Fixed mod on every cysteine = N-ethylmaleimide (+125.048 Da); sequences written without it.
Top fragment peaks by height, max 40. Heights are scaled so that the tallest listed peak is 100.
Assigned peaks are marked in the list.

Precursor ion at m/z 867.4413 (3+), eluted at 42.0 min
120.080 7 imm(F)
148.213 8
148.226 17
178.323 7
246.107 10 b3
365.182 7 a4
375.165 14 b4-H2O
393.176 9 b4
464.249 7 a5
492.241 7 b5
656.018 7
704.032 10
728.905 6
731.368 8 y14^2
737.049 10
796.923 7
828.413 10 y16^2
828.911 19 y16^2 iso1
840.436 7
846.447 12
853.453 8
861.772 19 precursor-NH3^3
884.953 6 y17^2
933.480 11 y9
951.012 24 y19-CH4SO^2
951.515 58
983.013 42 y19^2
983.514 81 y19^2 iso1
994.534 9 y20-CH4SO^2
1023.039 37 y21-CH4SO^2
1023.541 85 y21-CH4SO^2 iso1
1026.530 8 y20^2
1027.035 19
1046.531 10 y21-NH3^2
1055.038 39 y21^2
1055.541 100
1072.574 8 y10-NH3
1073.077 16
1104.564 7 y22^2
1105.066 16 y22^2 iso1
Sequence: TGSFVGSPVLGHGM(+15.99)PARPPPQQGGPR [high]
Chemical formula: C113H178N36O33S; Monoisotopic mass: 2599.3078 Da; Share of listed intensity explained: 63%; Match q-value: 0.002; Measured neutral mass: 2599.302 Da; Order taken from the database: T1-S3, P8-V9, G11-H12, G13-R17, P18-R26

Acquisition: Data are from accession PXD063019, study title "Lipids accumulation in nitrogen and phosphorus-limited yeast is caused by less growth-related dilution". Species in the dataset: Yarrowia lipolytica and Rhodotorula toruloides. Sample conditions: strain: IFO0880; material: cells; method: label-free data-dependent acquisition, Orbitrap Fusion Lumos. Digestion was done with trypsin. These are HCD spectra.